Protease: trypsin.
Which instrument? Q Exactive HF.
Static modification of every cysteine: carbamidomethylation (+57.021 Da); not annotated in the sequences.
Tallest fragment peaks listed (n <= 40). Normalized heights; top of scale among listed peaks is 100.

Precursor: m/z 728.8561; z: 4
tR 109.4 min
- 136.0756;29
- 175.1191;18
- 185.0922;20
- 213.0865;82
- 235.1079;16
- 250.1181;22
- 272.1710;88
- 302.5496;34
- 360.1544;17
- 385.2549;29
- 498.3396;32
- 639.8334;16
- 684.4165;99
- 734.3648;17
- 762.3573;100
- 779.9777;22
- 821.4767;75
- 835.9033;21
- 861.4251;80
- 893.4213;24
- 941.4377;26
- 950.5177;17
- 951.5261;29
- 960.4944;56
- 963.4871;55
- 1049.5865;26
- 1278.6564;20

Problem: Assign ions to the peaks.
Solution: y1 +R at 175.12 | y2 +P at 272.17 | y3 +L at 385.25 | y4 +L at 498.34 | y5 +W at 684.42 | y6 +H at 821.48 | y7 +E at 950.52 | y8 +V at 1049.59 | y10 +ND at 1278.66 | y10(2+) at 639.83 | y15(2+) at 941.44 | b6 at 762.36 | b7 +V at 861.43 | b8 +V at 960.49 | a2 at 250.12 | a6 at 734.36 | int(PD-CO) at 185.09 | int(PD) at 213.09 | int(PDF) at 360.15 | immonium Y at 136.08

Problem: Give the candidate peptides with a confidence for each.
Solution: NYLSHFVVAPDFDENDVEHWLLPR (0.99)

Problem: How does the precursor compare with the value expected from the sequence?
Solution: From the calculated m/z, 728.8555, an error of +0.8 ppm follows.

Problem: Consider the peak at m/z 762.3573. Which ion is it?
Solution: At m/z 762.3573 the ion is b6, which denotes the first 6 residues (NYLSHF), charge 1+.

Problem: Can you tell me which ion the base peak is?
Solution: m/z 762.3573, ion b6, the first 6 residues (NYLSHF), charge 1+.